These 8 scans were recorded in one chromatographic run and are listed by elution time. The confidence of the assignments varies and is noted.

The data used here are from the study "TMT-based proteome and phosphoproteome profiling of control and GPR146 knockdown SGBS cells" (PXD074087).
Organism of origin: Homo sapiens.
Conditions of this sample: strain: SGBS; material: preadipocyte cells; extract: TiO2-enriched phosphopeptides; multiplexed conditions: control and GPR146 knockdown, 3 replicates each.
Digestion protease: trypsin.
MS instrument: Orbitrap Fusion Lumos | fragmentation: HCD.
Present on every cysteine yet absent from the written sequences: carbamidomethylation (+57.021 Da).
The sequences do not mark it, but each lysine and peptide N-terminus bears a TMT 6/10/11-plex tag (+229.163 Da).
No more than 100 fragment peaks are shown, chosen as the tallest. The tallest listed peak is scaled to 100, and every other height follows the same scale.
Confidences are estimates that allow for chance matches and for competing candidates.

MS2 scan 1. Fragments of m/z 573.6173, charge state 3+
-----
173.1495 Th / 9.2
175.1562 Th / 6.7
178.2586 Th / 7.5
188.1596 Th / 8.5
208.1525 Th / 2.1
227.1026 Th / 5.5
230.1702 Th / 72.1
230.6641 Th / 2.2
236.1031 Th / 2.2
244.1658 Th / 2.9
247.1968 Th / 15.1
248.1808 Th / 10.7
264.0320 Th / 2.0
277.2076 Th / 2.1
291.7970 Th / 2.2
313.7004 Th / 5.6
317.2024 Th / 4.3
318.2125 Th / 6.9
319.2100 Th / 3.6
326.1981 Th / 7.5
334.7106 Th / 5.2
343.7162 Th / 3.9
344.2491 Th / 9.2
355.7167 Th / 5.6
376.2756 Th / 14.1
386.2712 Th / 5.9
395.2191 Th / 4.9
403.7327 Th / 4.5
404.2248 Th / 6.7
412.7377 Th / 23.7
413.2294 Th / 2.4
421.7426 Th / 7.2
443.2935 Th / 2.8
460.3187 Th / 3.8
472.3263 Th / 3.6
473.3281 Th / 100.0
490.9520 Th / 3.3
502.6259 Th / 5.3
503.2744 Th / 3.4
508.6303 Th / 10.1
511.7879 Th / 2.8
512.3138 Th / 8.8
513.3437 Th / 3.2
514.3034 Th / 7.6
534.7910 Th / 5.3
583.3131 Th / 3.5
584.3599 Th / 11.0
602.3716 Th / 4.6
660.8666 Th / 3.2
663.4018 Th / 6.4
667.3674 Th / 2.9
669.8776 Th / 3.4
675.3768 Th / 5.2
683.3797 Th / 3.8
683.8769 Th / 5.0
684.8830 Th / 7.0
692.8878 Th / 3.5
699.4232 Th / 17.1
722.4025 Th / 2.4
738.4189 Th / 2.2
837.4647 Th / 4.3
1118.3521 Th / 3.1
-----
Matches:
* RGS[+79.9663]RSS[+79.9663]PEPK [50%]
* RGSRS[+79.9663]S[+79.9663]PEPK [30%]
* RGS[+79.9663]RS[+79.9663]SPEPK [20%]
Positional isomers that this scan does not fully resolve.
Fragment matches for the leading candidate:
376.28 y1+
473.33 y2+
602.37 y3+
699.42 y4+
386.27 b1+
443.29 b2+
584.36 y3-H2O+
512.31 b3-H3PO4+
334.71 b4-H3PO4++
230.17 intact tag

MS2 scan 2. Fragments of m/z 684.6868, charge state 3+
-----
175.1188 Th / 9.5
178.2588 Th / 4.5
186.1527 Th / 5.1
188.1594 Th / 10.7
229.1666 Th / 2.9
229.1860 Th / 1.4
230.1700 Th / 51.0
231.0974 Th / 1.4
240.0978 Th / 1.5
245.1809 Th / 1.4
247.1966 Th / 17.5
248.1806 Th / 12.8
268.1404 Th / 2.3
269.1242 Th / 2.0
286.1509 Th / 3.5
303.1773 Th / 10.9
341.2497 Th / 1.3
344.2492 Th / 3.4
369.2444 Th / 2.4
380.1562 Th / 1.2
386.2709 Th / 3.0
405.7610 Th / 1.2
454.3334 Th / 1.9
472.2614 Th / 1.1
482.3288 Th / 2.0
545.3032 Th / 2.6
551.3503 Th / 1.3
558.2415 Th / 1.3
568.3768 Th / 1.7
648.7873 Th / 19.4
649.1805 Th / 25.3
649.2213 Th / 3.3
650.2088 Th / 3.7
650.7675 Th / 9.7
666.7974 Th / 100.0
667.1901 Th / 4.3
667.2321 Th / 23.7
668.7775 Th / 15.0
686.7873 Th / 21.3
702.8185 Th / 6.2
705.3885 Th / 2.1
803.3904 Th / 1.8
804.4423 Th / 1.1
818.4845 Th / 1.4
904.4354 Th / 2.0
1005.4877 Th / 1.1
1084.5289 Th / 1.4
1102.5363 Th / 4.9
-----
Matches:
* RLS[+79.9663]QRPTTEELEQR [90%]
Fragment matches:
175.12 y1+
303.18 y2+
545.30 y4+
803.39 y6+
904.44 y7+
1005.49 y8+
1102.54 y9+
386.27 b1+
286.15 y2-NH3+
1084.53 y9-H2O+
482.33 b2-NH3+
568.38 b3-H3PO4+
705.39 b10-H3PO4++
230.17 intact tag

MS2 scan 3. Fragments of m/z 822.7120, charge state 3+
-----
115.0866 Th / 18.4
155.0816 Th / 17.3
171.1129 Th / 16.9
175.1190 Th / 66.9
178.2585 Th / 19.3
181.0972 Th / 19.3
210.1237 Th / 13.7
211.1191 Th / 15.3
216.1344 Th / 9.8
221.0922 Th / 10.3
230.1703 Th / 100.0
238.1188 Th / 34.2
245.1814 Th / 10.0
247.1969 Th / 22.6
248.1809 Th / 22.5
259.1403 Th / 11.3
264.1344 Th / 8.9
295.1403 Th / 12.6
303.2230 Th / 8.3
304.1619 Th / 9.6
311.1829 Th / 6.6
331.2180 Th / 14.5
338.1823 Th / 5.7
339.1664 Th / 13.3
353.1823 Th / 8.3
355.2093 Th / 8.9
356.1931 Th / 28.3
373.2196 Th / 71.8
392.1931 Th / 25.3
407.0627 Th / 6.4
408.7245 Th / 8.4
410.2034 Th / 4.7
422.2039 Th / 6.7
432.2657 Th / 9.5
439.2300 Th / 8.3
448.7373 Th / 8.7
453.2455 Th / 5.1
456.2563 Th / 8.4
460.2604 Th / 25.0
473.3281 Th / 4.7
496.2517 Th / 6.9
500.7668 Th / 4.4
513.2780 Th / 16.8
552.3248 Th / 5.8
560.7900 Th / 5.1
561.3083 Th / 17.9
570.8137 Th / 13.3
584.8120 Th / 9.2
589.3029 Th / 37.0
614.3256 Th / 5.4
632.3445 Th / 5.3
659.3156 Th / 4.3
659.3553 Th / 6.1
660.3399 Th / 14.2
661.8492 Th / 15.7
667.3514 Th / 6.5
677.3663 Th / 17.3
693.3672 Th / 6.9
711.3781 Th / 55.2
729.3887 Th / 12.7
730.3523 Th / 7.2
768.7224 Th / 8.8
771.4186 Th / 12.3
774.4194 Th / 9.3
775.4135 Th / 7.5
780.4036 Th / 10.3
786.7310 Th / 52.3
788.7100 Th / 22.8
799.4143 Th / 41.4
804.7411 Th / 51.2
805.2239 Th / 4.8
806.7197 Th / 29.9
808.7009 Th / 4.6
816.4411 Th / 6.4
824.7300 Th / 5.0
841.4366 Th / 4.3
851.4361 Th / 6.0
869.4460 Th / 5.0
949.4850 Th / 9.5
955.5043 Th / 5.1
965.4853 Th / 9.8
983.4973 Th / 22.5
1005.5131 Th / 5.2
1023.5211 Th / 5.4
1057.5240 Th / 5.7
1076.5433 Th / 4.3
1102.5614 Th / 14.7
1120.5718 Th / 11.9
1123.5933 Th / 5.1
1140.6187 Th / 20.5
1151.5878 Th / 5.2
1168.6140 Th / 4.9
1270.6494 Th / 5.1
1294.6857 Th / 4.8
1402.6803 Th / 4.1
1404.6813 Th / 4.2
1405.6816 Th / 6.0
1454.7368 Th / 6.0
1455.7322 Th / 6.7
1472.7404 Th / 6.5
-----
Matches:
* TEEARPSPAPGPGT[+79.9663]PTGT[+79.9663]PTR [98%]
Fragment matches:
175.12 y1+
373.22 y3+
331.22 b1+
460.26 b2+
589.30 b3+
660.34 b4+
816.44 b5+
408.72 b5++
500.77 b7++
1168.61 b9+
584.81 b9++
661.85 b11++
259.14 y2-NH3+
355.21 y3-H2O+
356.19 y3-NH3+
456.26 y4-H3PO4+
513.28 y5-H3PO4+
614.33 y6-H3PO4+
711.38 y7-H3PO4+
799.41 b5-NH3+
448.74 b6-NH3++
983.50 b7-NH3+
1151.59 b9-NH3+
780.40 b14-H3PO4++
303.22 a1+
432.27 a2+
561.31 a3+
632.34 a4+
1140.62 a9+
353.18 int PSPA
230.17 intact tag

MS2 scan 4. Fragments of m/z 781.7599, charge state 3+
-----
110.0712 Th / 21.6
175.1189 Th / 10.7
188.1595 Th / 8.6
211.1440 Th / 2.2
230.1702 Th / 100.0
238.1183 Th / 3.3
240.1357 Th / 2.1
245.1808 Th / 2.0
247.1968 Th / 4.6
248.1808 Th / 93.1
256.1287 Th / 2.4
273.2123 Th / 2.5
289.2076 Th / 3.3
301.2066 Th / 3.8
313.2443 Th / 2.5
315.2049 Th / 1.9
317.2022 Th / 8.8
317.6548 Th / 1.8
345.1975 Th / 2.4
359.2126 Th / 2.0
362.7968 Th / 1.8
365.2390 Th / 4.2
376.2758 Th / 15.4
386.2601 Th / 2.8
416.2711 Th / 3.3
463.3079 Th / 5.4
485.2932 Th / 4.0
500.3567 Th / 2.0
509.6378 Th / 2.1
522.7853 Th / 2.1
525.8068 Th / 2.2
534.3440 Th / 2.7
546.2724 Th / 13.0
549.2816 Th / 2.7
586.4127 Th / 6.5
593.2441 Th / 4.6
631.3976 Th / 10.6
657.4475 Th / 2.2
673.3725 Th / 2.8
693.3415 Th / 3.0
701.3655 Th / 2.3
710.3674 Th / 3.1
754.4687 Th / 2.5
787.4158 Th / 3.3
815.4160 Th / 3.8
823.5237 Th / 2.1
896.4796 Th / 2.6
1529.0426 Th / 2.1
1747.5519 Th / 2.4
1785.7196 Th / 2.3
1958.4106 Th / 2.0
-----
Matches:
* SGGDFKPTS[+79.9663]PSLPASK [70%]
* SGGDFKPTSPS[+79.9663]LPASK [20%]
* SGGDFKPT[+79.9663]SPSLPASK [10%]
Positional isomers that this scan does not fully resolve.
Fragment matches for the leading candidate:
376.28 y1+
463.31 y2+
534.34 y3+
631.40 y4+
317.20 b1+
546.27 b4+
693.34 b5+
525.81 b6++
289.21 a1+
230.17 intact tag

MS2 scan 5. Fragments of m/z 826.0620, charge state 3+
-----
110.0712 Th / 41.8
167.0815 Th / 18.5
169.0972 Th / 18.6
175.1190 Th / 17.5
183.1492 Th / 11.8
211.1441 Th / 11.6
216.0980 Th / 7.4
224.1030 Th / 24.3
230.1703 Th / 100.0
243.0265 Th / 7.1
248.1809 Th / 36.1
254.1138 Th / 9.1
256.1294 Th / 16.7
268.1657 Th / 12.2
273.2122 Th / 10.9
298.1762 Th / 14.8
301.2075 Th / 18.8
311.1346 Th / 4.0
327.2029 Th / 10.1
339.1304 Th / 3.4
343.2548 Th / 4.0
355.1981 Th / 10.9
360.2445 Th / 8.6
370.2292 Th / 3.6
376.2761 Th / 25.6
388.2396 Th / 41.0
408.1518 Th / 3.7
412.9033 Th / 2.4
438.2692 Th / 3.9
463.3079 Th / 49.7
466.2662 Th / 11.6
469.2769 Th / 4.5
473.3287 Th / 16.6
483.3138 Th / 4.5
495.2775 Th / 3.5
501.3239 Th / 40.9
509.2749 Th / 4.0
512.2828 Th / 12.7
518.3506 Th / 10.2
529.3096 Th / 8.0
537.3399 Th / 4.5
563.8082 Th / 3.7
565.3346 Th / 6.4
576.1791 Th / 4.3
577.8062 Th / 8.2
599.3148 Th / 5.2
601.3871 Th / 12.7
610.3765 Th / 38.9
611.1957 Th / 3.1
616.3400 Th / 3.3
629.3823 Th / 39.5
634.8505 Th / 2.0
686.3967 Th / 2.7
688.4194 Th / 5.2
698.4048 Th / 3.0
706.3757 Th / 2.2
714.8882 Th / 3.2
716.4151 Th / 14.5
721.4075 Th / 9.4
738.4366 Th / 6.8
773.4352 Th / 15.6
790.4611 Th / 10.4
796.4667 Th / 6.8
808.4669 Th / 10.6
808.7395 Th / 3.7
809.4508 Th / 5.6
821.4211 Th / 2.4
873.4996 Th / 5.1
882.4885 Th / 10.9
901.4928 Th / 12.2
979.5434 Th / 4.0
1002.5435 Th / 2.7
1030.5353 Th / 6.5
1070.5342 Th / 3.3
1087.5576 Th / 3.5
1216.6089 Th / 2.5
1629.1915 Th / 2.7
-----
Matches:
* ASLQSGQEGAGDS[+79.9663]PGSQFSK [99%]
Fragment matches:
376.28 y1+
463.31 y2+
610.38 y3+
738.44 y4+
882.49 y6+
979.54 y7+
301.21 b1+
388.24 b2+
501.32 b3+
629.38 b4+
716.42 b5+
773.44 b6+
901.49 b7+
1030.54 b8+
1087.56 b9+
721.41 y4-NH3+
370.23 b2-H2O+
483.31 b3-H2O+
698.40 b5-H2O+
1070.53 b9-NH3+
273.21 a1+
360.24 a2+
473.33 a3+
601.39 a4+
688.42 a5+
873.50 a7+
1002.54 a8+
216.10 int QS
230.17 intact tag

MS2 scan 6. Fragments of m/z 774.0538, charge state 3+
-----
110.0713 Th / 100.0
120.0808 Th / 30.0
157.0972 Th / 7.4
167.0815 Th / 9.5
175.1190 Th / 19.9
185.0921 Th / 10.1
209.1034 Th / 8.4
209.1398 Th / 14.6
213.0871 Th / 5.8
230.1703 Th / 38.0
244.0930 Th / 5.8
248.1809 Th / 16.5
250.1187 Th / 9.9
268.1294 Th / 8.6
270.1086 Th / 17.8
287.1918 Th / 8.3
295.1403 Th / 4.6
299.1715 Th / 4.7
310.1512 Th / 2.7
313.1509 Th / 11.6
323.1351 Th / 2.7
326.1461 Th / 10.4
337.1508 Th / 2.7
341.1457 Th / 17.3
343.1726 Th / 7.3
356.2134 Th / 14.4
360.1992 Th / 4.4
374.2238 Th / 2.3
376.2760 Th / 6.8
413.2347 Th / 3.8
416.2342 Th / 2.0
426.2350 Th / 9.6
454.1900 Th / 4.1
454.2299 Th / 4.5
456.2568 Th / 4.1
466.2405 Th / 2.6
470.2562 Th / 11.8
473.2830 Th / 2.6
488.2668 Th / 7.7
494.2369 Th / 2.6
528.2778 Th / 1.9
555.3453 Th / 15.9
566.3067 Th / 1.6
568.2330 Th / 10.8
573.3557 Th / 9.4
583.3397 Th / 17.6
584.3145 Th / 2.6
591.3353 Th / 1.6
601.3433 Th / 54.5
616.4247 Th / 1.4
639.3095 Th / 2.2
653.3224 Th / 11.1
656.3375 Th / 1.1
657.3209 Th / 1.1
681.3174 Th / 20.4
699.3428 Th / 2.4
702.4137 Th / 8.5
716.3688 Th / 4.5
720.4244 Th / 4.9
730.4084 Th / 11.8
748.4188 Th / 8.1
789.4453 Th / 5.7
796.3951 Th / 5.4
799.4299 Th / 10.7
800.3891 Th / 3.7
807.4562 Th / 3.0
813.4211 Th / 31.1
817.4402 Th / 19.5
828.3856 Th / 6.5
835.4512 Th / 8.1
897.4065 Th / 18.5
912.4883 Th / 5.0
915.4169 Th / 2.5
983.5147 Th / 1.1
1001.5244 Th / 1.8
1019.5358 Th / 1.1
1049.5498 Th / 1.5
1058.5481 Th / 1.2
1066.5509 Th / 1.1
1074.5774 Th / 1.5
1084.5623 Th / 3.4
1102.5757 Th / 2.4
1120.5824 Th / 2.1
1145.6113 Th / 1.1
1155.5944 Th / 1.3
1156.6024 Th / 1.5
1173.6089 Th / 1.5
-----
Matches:
* GS[+79.9663]GGLFSPSTAHVPDGALGQR [90%]
Fragment matches:
175.12 y1+
360.20 y3+
473.28 y4+
601.34 y6+
716.37 y7+
813.42 y8+
912.49 y9+
1049.55 y10+
1120.58 y11+
287.19 b1+
454.19 b2+
568.23 b4+
681.32 b5+
828.39 b6+
915.42 b7+
343.17 y3-NH3+
456.26 y4-NH3+
584.31 y6-NH3+
699.34 y7-NH3+
796.40 y8-NH3+
356.21 b2-H3PO4+
413.23 b3-H3PO4+
470.26 b4-H3PO4+
583.34 b5-H3PO4+
730.41 b6-H3PO4+
817.44 b7-H3PO4+
897.41 b7-H2O+
1001.52 b9-H3PO4+
1102.58 b10-H3PO4+
1173.61 b11-H3PO4+
653.32 a5+
800.39 a6+
157.10 int SP-CO
167.08 int SP-H2O
185.09 int SP
209.10 int AH
213.09 int PD
244.09 int DGA
270.11 int PDG
299.17 int LGQ
310.15 int TAH
341.15 int PDGA
454.23 int PDGAL
494.24 int PSTAH
110.07 imm. H
120.08 imm. F
230.17 intact tag

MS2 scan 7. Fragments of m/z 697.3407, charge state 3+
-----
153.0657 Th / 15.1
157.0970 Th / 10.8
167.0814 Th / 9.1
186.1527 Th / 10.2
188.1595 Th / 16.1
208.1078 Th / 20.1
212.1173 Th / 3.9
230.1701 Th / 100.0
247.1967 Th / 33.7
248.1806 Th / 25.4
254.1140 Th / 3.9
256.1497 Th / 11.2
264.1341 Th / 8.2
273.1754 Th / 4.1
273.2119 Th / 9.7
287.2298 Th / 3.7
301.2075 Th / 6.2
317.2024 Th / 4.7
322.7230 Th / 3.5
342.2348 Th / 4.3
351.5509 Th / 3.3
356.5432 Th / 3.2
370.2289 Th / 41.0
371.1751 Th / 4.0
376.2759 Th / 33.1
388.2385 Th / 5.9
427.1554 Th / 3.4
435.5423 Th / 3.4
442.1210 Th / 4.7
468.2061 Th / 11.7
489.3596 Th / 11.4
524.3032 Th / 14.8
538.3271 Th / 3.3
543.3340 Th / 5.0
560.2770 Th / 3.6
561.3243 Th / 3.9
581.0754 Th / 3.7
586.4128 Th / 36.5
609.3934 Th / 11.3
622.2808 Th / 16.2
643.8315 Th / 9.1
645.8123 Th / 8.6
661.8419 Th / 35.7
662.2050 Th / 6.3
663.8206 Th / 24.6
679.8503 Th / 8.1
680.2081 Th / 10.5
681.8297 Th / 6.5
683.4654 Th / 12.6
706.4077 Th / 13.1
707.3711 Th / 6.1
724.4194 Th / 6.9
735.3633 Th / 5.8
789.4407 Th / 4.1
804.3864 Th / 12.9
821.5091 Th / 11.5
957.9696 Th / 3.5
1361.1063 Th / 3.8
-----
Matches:
* AS[+79.9663]PGLSM[+15.9949]PSSS[+79.9663]PPIK [65%]
* AS[+79.9663]PGLSM[+15.9949]PSS[+79.9663]SPPIK [15%]
* AS[+79.9663]PGLSM[+15.9949]PS[+79.9663]SSPPIK [15%]
Positional isomers that this scan does not fully resolve.
Fragment matches for the leading candidate:
376.28 y1+
489.36 y2+
586.41 y3+
683.47 y4+
342.23 y4++
301.21 b1+
468.21 b2+
622.28 b4+
735.36 b5+
370.23 b2-H3PO4+
524.30 b4-H3PO4+
724.42 b6-H3PO4+
804.39 b6-H2O+
273.21 a1+
707.37 a5+
230.17 intact tag

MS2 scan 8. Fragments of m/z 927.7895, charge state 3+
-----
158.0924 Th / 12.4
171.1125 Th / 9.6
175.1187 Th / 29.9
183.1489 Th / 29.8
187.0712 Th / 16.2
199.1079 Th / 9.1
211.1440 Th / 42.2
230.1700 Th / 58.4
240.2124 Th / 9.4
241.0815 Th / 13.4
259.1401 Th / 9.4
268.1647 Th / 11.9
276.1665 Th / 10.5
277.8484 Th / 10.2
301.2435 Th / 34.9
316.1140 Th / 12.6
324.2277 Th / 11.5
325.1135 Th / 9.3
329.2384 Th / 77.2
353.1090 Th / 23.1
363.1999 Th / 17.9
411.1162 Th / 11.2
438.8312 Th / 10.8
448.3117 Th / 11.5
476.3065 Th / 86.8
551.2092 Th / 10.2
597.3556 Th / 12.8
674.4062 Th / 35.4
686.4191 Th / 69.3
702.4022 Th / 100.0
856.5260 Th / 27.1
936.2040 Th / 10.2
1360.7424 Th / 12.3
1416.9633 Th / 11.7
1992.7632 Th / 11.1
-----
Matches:
* VFPEPT[+79.9663]ESGDEGEELGLPLLSTR [45%]
* VFPEPTES[+79.9663]GDEGEELGLPLLSTR [40%]
Positional isomers that this scan does not fully resolve.
Fragment matches for the leading candidate:
175.12 y1+
276.17 y2+
363.20 y3+
686.42 y6+
856.53 y8+
329.24 b1+
476.31 b2+
702.40 b4+
158.09 y1-NH3+
259.14 y2-NH3+
301.24 a1+
448.31 a2+
674.41 a4+
171.11 int LG
183.15 int LP-CO
187.07 int EG
211.14 int LP
268.16 int GLP
316.11 int EGE
324.23 int LPL
230.17 intact tag